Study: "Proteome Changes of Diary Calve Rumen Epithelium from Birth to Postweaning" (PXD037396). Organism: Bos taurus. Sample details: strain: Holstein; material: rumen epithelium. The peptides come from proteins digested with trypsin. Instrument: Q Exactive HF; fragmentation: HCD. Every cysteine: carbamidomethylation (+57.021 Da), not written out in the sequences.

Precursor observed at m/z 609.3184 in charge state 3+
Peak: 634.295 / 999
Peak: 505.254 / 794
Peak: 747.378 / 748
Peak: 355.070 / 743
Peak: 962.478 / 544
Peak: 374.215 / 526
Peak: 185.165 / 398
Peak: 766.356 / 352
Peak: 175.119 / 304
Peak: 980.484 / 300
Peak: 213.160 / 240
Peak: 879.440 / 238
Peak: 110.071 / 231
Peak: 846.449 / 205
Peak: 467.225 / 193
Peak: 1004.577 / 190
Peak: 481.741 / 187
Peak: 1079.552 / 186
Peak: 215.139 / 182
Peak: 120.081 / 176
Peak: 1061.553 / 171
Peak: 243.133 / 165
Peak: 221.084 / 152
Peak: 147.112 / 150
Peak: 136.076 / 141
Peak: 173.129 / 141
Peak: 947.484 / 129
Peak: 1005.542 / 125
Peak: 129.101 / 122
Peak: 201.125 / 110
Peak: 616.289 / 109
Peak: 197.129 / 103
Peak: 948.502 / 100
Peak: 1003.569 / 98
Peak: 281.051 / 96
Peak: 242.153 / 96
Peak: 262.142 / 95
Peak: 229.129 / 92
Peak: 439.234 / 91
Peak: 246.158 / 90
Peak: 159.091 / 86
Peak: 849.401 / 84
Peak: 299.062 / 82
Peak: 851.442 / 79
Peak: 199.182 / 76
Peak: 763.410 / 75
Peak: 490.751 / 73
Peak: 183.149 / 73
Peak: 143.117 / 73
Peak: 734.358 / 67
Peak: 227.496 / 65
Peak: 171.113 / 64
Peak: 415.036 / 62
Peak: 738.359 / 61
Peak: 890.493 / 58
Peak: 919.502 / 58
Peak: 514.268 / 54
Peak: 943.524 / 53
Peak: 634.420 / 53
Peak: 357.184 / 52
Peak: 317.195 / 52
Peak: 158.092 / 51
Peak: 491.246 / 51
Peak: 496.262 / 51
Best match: LDTHPAMITVLEMGAAR, near certain
Formula: C78H132N22O24S2
Theoretical neutral mass: 1824.9226 Da
Mass error: +5.9 ppm
Explained intensity: 69%
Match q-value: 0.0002
Measured neutral mass: 1824.933 Da
Identified fragments: Imm-H 110.071 | y1-NH3 158.092 | y1 175.119 | int(VL-CO) 185.165 | int(IT-H2O) 197.129 | a2 201.125 | int(VL) 213.160 | int(IT) 215.139 | y2-NH3 229.129 | int(LE) 243.133 | y2 246.158 | y3 317.195 | y4-NH3 357.184 | y4 374.215 | b4 467.225 | b9-H2O++ 481.741 | b9++ 490.751 | y5 505.254 | int(PAMIT) 514.268 | y6-H2O 616.289 | y6 634.295 | a7 738.359 | y7 747.378 | b7 766.356 | y8 846.449 | a8 851.442 | b8 879.440 | y9 947.484 | b9-H2O 962.478 | b9 980.484 | b10-H2O 1061.553 | b10 1079.552